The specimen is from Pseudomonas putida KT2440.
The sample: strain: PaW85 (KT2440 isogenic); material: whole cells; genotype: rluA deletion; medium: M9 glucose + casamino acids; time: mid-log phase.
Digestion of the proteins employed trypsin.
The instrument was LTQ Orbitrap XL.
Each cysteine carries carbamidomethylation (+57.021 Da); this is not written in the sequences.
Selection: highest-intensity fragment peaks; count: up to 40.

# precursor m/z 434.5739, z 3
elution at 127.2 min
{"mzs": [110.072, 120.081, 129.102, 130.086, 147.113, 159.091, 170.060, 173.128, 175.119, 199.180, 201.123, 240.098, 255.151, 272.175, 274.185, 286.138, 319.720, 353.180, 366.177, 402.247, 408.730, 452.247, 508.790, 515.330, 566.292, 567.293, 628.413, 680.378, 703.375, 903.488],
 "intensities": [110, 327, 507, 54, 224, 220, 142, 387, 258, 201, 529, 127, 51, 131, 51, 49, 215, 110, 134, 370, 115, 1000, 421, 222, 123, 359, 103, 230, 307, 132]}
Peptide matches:
* DGLISLDDKGIR (strong, 90%)
Elemental formula: C55H96N16O20 | Calculated mass: 1300.6987 Da | Precursor error: +0.9 ppm | Intensity explained: 32% | Bonds covered: 5 of 11 | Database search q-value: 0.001 | Precursor neutral mass: 1300.700 Da | Order not shown by the fragments: D1-L3, D7-I11
Interpreted peaks:
175.119 → y1
703.375 → y6
408.730 → y7++
903.488 → y8
452.247 → y8++
508.790 → y9++
286.138 → b3